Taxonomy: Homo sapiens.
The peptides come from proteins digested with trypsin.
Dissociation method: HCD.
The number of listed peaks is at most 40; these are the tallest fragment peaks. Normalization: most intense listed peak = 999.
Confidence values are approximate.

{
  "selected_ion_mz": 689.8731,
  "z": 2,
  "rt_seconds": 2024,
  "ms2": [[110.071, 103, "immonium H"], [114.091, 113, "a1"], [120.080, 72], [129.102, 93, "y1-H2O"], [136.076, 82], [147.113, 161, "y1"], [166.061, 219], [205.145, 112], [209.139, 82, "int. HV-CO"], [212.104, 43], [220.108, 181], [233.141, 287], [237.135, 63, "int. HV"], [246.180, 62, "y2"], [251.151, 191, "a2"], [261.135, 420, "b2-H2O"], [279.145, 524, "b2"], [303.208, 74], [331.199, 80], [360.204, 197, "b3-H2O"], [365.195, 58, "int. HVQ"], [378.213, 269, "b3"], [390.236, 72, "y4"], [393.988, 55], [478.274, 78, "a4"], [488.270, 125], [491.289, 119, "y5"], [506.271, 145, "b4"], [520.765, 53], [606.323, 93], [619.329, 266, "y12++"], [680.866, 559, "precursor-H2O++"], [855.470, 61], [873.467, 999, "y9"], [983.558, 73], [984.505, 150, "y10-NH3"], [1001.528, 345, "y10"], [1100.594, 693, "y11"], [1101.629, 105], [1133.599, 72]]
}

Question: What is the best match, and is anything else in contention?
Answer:
- [+42.0106]-VHVQPAVDTSGVK (prob. 0.99)

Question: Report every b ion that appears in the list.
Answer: b2, b3 and b4.

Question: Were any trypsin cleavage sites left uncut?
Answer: Count: 0.

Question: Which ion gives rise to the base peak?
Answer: m/z 873.467: y9, the last 9 residues (PAVDTSGVK), charge 1+.

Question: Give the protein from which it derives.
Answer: Filamin-C (FLNC, Q14315), residues 1242 to 1254.